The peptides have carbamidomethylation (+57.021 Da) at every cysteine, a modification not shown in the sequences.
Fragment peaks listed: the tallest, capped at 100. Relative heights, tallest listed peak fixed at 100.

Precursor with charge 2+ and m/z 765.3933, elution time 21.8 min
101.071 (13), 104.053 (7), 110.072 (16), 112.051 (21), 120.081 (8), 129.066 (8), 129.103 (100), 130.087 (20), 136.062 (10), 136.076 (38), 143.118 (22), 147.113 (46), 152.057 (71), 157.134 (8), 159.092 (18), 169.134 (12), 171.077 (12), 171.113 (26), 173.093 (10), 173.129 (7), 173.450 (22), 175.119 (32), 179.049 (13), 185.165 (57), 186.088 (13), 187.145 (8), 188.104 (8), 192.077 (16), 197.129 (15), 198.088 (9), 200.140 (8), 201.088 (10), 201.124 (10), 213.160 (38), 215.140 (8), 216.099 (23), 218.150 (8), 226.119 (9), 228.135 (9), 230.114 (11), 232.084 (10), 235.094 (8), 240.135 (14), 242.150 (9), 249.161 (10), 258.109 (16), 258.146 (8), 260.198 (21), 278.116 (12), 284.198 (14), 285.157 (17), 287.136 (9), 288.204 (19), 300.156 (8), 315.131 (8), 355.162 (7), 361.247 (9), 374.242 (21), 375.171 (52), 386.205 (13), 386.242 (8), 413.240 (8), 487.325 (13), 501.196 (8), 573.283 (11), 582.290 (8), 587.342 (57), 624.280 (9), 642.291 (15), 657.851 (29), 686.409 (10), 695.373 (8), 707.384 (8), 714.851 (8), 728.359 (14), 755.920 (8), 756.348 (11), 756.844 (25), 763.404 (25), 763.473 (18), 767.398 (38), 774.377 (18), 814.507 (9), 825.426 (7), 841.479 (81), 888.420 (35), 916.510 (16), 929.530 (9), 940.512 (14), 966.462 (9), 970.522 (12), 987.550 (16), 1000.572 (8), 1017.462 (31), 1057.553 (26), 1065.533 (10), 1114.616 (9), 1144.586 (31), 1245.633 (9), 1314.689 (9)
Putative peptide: VANTSSEPQELNIK (confident, 99%)
Modifications: none | Molecular formula: C64H108N18O25 | Share of listed intensity explained: 28% | Backbone bonds with an ion: 10 of 13 | Precursor neutral mass: 1528.772 Da | Stretches of unproven order: V1-A2, P8-E10
Assignments:
m/z 101.071: immonium Q
m/z 129.103: y1-18
m/z 130.087: y1-17
m/z 143.118: a2
m/z 147.113: y1
m/z 171.113: b2
m/z 260.198: y2
m/z 285.157: b3
m/z 287.136: int. ANT
m/z 355.162: int. EPQ
m/z 374.242: y3
m/z 386.205: b4
m/z 487.325: y4
m/z 582.290: int. PQELN
m/z 695.373: int. PQELNI
m/z 841.479: y7
m/z 970.522: y8
m/z 1057.553: y9
m/z 1144.586: y10
m/z 1245.633: y11

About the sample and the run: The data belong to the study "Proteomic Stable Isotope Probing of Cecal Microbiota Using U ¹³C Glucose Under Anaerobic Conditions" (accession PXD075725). The sample: organism: mouse cecal microbiota; treatment: 100% U-13C glucose labelling; medium: deoxygenated M9 medium with 0.3 g/L sodium thioglycolate; setting: anaerobic incubation. Cleaved with trypsin. The fragmentation method was HCD, and the measurements were made on Orbitrap Fusion Lumos.